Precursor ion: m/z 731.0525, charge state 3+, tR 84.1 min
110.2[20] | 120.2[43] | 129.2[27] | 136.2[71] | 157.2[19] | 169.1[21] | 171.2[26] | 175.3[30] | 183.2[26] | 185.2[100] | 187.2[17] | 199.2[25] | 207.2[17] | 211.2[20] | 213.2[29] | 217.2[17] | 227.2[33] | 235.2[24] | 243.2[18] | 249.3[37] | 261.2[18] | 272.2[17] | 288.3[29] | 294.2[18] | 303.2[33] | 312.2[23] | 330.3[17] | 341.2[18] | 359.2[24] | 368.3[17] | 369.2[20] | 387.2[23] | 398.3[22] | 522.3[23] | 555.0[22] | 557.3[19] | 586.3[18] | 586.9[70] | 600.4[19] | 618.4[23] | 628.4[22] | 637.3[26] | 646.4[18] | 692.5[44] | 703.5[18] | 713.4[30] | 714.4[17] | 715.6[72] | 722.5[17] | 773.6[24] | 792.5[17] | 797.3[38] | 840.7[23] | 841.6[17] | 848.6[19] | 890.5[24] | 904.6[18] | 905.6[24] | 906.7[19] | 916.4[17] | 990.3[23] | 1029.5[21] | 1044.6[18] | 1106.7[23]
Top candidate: VIGDDVYPILSLQSC(cam)LDKR [fairly high, 90%]
Elemental formula: C96H159N25O31S | Calculated monoisotopic mass: 2190.1355 Da | Precursor mass error: +0.1 ppm | Explained intensity: 30% | Backbone bonds with an ion: 7 of 18 | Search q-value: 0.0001 | Precursor neutral mass: 2190.136 Da | Order not fixed by the main ion series: V1-I2, G3-V6, P8-L10, L12-D17
Annotation: 136.2: imm. Y, 157.2: y1-H2O, 175.3: y1, 185.2: a2, 213.2: b2, 303.2: y2, 586.9: b11++, 715.6: y12++, 797.3: y13++, 990.3: y17++, 1106.7: y9

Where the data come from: Material from Salmonella phage SPN3US was analysed. The sample: material: cells; medium: M9CA medium with glucose. Proteins were digested with trypsin. Data acquired on Orbitrap Fusion Lumos. Expect fragment mass errors of up to 0.5 m/z.